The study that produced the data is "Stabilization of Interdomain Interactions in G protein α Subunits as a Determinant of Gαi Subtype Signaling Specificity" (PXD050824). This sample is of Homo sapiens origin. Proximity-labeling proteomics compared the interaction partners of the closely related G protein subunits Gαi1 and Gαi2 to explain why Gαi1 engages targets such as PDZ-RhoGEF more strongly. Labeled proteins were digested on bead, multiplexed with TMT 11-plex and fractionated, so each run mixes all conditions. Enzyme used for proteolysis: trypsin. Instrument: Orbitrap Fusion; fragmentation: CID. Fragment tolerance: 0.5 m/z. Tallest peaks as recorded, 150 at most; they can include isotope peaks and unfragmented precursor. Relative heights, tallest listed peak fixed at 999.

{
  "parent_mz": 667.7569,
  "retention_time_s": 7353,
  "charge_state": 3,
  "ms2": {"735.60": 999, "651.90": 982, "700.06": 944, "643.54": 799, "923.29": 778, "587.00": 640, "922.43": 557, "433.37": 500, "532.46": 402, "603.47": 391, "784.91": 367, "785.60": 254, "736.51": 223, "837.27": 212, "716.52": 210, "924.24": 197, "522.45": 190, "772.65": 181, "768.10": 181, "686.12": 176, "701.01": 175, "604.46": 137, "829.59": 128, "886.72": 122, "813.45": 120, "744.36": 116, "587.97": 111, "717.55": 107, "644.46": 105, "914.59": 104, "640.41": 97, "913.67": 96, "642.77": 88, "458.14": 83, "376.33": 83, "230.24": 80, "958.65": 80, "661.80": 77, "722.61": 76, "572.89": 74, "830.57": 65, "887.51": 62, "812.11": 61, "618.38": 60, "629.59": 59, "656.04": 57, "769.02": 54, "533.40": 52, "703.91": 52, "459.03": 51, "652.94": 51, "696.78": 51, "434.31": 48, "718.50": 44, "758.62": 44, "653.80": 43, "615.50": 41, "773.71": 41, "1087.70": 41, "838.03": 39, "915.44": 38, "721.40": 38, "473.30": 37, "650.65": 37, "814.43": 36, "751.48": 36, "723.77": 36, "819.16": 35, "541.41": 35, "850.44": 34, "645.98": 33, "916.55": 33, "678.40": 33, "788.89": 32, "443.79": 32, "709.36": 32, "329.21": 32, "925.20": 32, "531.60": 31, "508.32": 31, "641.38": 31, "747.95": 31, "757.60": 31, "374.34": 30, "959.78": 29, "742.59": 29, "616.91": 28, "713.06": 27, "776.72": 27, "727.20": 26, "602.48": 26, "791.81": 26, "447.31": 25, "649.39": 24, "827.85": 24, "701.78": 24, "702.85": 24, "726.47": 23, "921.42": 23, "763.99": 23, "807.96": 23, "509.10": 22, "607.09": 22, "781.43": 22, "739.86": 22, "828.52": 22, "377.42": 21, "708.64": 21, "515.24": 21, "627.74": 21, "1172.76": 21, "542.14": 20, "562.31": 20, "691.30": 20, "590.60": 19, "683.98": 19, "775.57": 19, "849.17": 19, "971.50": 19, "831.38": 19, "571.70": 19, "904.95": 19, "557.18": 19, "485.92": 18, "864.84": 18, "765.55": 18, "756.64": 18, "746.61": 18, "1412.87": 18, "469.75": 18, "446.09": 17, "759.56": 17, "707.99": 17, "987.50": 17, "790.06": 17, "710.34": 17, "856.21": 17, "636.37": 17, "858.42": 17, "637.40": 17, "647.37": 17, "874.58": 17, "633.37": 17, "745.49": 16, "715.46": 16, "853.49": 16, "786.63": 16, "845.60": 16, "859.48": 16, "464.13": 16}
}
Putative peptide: [TMT6plex]-VEVK[TMT6plex]EELLAVGK[TMT6plex]
Certainty: 0.99
Mods: a TMT 6/10/11-plex tag on the N-terminus, a TMT 6/10/11-plex tag on K4 and a TMT 6/10/11-plex tag on K12
Formula: C83[13C]12H164N17[15N]3O25
Bonds covered: 10 of 11
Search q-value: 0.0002
Protein: Proliferation marker protein Ki-67 (MKI67, P46013)
Location: 2849-2860
Taxon: Homo sapiens
Neutral mass: 2000.249 Da
Order taken from the database: V3-K4
Peak assignments:
| m/z | ion |
|---|---|
| 735.60 | b9++ |
| 700.06 | b8++ |
| 643.54 | b7++ |
| 587.00 | b6++ |
| 433.37 | y2 |
| 532.46 | y3 |
| 603.47 | y4 |
| 784.91 | b10++ |
| 837.27 | y11++ |
| 716.52 | y5 |
| 522.45 | b5++ |
| 772.65 | y10++ |
| 604.46 | y4 M+1 |
| 829.59 | y6 |
| 886.72 | a4 |
| 813.45 | b11++ |
| 717.55 | y5 M+1 |
| 914.59 | b4 |
| 376.33 | y1 |
| 958.65 | y7 |
| 830.57 | y6 M+1 |
| 533.40 | y3 M+1 |
| 434.31 | y2 M+1 |
| 1087.70 | y8 |
| 915.44 | b4 M+1 |
| 329.21 | b1 |
| 959.78 | y7 M+1 |
| 377.42 | y1 M+1 |
| 1172.76 | b6 |